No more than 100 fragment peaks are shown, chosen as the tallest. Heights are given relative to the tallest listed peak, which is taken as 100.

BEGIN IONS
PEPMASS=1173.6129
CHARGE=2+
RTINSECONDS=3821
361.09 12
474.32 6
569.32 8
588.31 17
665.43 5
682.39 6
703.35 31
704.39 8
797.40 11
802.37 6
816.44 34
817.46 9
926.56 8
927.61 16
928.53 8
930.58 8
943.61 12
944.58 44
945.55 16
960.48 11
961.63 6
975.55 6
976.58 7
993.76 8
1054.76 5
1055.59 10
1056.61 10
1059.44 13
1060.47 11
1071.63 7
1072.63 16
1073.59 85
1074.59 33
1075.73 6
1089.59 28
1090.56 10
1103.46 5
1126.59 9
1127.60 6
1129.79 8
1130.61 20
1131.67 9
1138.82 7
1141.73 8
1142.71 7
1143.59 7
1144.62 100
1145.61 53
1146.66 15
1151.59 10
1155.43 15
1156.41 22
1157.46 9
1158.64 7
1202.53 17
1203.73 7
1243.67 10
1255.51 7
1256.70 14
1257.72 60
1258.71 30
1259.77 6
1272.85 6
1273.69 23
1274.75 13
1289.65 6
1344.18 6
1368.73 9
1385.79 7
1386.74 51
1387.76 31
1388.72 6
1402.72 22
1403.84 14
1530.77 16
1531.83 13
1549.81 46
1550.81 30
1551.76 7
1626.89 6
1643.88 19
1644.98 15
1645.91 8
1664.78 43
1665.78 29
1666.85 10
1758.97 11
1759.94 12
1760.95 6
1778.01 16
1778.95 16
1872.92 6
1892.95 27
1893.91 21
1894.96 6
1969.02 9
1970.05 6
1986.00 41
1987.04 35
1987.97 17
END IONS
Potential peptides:
#1 LNLLDLDYELAEQLDNIAE[Methyl]K: 0.85
Share of listed intensity explained: 78%; Bond coverage: 14 of 19; Protein match: Collagen alpha-3(VI) chain (COL6A3, P12111); Position in protein: 2008-2027; Precursor neutral mass: 2345.211 Da
Matched peaks: 361.09 y3 | 474.32 y4 | 569.32 b5 | 588.31 y5 | 665.43 b6-NH3 | 682.39 b6 | 703.35 y6 | 704.39 y6 isotope | 797.40 b7 | 816.44 y7 | 817.46 y7 isotope | 926.56 y8-H2O | 943.61 b8-NH3 | 944.58 y8 | 945.55 y8 isotope | 960.48 b8 | 961.63 b8 isotope | 1055.59 y9-H2O | 1056.61 y9-NH3 | 1071.63 b9-H2O | 1072.63 b9-NH3 | 1073.59 y9 | 1074.59 y9 isotope | 1089.59 b9 | 1090.56 b9 isotope | 1126.59 y10-H2O | 1144.62 y10 | 1145.61 y10 isotope | 1202.53 b10 | 1203.73 b10 isotope | 1256.70 b11-NH3 | 1257.72 y11 | 1258.71 y11 isotope | 1273.69 b11 | 1274.75 b11 isotope | 1368.73 y12-H2O | 1385.79 b12-NH3 | 1386.74 y12 | 1387.76 y12 isotope | 1402.72 b12 | 1403.84 b12 isotope | 1530.77 b13 | 1549.81 y13 | 1550.81 y13 isotope | 1626.89 b14-NH3 | 1643.88 b14 | 1644.98 b14 isotope | 1664.78 y14 | 1665.78 y14 isotope | 1758.97 b15 | 1778.01 y15 | 1778.95 y15 isotope | 1872.92 b16 | 1892.95 y16 | 1893.91 y16 isotope | 1969.02 b17-NH3 | 1970.05 b17-NH3 isotope | 1986.00 b17 | 1987.04 b17 isotope

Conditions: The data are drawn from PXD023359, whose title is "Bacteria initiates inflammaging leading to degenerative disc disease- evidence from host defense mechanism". Species of origin: Homo sapiens. Protein digestion was performed with trypsin. For these measurements the instrument was LTQ Orbitrap Velos and fragmentation was done by CID. Fragment masses are of low resolution, good to about 0.5 m/z.